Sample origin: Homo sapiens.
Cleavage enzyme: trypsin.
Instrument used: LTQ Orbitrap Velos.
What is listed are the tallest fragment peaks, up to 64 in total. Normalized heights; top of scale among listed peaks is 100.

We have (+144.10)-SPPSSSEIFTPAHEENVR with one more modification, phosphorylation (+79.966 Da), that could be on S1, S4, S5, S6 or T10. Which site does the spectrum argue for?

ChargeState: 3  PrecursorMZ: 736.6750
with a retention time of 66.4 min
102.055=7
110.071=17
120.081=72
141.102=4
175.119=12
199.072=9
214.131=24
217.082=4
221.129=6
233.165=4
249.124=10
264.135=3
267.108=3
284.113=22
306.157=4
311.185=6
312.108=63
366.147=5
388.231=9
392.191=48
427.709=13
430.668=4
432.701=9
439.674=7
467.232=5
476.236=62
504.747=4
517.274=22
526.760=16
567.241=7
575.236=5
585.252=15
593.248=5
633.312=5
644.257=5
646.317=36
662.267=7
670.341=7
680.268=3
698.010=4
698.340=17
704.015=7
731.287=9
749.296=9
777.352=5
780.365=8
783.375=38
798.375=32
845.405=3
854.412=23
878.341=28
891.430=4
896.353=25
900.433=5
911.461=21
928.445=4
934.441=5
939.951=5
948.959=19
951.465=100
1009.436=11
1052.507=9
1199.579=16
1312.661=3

When tested against b1 at 312.108, y16^2 at 900.433 and y17^2 at 948.959, the placement at S1 holds and the placement at S4 does not. Compatible with b1 at 312.108, y16^2 at 900.433 and y17^2 at 948.959: S1. Not compatible: S5. For b1 at 312.108, y16^2 at 900.433 and y17^2 at 948.959, S1 gives a match and placement on S6 gives none. Position of the modification: S1. Written out: (+144.10)-S(+79.97)PPSSSEIFTPAHEENVR.

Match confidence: near certain, 99%
Peak assignments: 175.119 is y1, 388.231 is y3, 517.274 is y4, 646.317 is y5, 783.375 is y6, 392.191 is y6^2, 854.412 is y7, 427.709 is y7^2, 951.465 is y8, 476.236 is y8^2, 1052.507 is y9, 526.760 is y9^2, 1199.579 is y10, 1312.661 is y11, 900.433 is y16^2, 948.959 is y17^2, 312.108 is b1, 593.248 is b4, 896.353 is b7, 1009.436 is b8, 934.441 is y8-17, 467.232 is y8-18^2, 891.430 is y16-18^2, 939.951 is y17-18^2, 311.185 is b2-98, 575.236 is b4-18, 662.267 is b5-18, 749.296 is b6-18, 798.375 is b7-98, 878.341 is b7-18, 911.461 is b8-98, 284.113 is a1, 704.015 is prec-98^3, 199.072 is int. SE-18, 217.082 is int. SE, 221.129 is int. FT-28, 249.124 is int. FT, 267.108 is int. HE, 306.157 is int. PAH, 585.252 is int. PPSSSE, 102.055 is imm(E), 110.071 is imm(H), 120.081 is imm(F)